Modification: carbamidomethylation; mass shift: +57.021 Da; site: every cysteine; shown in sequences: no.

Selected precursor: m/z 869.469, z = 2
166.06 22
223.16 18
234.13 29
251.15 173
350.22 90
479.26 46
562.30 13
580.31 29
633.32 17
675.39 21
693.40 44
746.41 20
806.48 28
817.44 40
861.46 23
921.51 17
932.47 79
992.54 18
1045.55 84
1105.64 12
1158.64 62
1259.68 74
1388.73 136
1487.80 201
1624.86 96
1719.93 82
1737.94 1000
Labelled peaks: nothing assigned
Top candidate: unidentified
Measured neutral mass: 1736.923 Da

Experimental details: The specimen is from Diplonema papillatum. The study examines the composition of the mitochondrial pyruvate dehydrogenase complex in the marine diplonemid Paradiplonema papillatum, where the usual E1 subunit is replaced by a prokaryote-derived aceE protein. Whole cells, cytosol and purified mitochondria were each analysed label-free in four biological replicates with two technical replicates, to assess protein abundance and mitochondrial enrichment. Experimental condition: strain: ATCC 50162; material: cells; medium: ocean salt medium with 1% horse serum and 0.04% yeast extract; time: late exponential phase. Proteins were cut into peptides with trypsin. Analysis was carried out on LTQ Orbitrap Elite. The peak lists were processed by MaxQuant, which moves fragments of known charge to their 1+ m/z.